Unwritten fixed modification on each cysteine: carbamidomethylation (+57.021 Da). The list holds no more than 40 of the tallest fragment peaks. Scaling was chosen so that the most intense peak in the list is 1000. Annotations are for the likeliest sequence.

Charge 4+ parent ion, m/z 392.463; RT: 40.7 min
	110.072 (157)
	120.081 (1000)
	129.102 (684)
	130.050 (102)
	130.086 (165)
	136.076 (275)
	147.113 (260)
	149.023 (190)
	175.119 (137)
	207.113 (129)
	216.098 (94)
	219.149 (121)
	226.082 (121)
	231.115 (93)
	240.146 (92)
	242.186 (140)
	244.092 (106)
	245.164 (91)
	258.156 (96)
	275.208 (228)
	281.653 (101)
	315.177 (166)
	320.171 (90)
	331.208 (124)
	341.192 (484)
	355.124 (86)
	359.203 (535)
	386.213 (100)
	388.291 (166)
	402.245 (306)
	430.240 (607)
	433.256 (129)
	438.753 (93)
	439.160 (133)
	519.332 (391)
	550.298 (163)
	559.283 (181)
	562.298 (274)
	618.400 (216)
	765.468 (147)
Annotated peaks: 120.081 immonium F, 129.102 y1-H2O, 130.086 y1-NH3, 147.113 y1, 207.113 b4-NH3 2+, 216.098 internal EN-CO, 226.082 internal EN-H2O, 231.115 internal VM, 240.146 b2-H2O, 242.186 internal LK, 244.092 internal EN, 258.156 b2, 275.208 y2, 331.208 a3, 341.192 b3-H2O, 359.203 b3, 388.291 y3, 402.245 a4, 430.240 b4, 438.753 y7-H2O 2+, 519.332 y4, 559.283 b5, 618.400 y5, 765.468 y6
Likeliest peptide: RTTAENEFVMLKK
Posterior probability: 99%
Molecular formula: C68H115N19O21S
Share of listed intensity explained: 74%
Bond coverage: 10 of 12
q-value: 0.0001
Protein's organism: Homo sapiens
Order not fixed by the main ion series: R1-T2, N6-E7

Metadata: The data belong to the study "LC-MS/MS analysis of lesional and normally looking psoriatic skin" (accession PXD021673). Origin (species): Homo sapiens. Conditions of this sample: material: healthy skin; clinical group: healthy volunteer. For digestion, trypsin was used. MS2 spectra: HCD, acquired on Q Exactive.